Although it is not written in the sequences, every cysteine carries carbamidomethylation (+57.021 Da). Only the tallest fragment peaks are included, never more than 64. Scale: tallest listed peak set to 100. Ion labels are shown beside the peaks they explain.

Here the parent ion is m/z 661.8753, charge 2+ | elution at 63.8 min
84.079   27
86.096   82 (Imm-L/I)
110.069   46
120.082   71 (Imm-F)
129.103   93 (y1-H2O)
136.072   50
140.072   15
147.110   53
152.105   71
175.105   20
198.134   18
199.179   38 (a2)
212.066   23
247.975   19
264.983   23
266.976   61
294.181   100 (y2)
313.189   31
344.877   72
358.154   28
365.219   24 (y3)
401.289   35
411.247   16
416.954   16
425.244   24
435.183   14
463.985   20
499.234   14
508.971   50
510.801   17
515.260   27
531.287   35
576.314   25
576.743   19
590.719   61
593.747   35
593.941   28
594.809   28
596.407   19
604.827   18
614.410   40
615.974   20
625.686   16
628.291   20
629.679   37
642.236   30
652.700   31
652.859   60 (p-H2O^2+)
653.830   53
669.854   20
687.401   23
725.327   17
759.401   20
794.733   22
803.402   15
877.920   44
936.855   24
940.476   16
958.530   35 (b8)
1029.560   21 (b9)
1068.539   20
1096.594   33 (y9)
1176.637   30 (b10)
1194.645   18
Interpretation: LLTTRPFEAFK
P(correct): 0.90
Modified residues: none | Calculated mass: 1321.7394 Da | Explained intensity: 28% | Measured neutral mass: 1321.736 Da

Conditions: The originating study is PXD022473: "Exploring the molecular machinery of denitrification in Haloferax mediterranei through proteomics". Material from Haloferax mediterranei ATCC 33500 was analysed. The sample: strain: R-4 (ATCC 33500); material: membrane fraction (detergent micelles); genotype: wild type; treatment: anaerobic with 50 mM nitrate (denitrifying); time: 6 days anaerobic incubation; medium: 20% salt water with 0.5% yeast extract; extract: Triton X-100 solubilised membrane proteins; method: reversed-phase peptide LC, positive ESI QTOF, Auto MS/MS. The proteins had been digested by trypsin. The fragmentation method was CID.